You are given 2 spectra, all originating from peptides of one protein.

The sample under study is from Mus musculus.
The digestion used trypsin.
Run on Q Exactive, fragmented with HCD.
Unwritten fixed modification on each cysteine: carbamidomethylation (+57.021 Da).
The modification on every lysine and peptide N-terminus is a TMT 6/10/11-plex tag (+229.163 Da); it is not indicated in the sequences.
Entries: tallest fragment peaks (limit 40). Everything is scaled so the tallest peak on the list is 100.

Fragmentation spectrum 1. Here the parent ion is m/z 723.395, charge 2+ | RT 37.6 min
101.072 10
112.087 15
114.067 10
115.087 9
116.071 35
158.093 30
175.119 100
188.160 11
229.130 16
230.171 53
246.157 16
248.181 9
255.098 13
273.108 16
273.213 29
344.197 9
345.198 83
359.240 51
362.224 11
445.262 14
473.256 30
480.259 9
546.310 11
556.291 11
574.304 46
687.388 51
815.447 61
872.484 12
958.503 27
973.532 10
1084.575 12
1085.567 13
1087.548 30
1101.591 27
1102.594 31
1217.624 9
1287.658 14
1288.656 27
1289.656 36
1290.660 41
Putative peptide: DQTLQE(me)ELAR
Chance of being right: 0.85
Labelled peaks:
ion	m/z
imm Q	101.072
imm R-NH3	112.087
y1-NH3	158.093
y1	175.119
y2-NH3	229.130
intact tag	230.171
y2	246.157
internal E(me)E-H2O	255.098
internal E(me)E	273.108
b1	345.198
y3	359.240
a2	445.262
b2	473.256
a3	546.310
b3-H2O	556.291
b3	574.304
b4	687.388
b5	815.447
y7	872.484
b6	958.503
y8	973.532
b7	1087.548
y9	1101.591
y9 M+1	1102.594

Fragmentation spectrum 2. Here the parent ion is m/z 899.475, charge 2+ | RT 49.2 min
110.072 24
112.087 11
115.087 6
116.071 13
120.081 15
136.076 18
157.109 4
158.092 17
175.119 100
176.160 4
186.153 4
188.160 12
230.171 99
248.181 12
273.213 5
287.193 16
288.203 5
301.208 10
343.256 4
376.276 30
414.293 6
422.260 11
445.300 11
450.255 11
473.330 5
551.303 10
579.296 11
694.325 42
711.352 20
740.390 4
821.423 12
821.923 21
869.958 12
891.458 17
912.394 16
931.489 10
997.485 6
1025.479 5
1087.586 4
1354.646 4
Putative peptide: GYEDW(diox)LLSEIRR
Chance of being right: 0.90
Labelled peaks:
ion	m/z
imm R-NH3	112.087
imm Y	136.076
y1-H2O	157.109
y1-NH3	158.092
y1	175.119
intact tag	230.171
b1	287.193
a2	422.260
b2	450.255
a3	551.303
b3	579.296
b4	694.325
b5	912.394
a6	997.485
b6	1025.479
y8-NH3	1087.586
b9	1354.646

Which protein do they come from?
Alpha-actinin-3 (Actn3, O88990).

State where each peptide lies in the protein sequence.
GYEDWLLSEIRR (390-401), DQTLQEELAR (628-637).

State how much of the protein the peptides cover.
Coverage by residue: 22 of 900 (2%).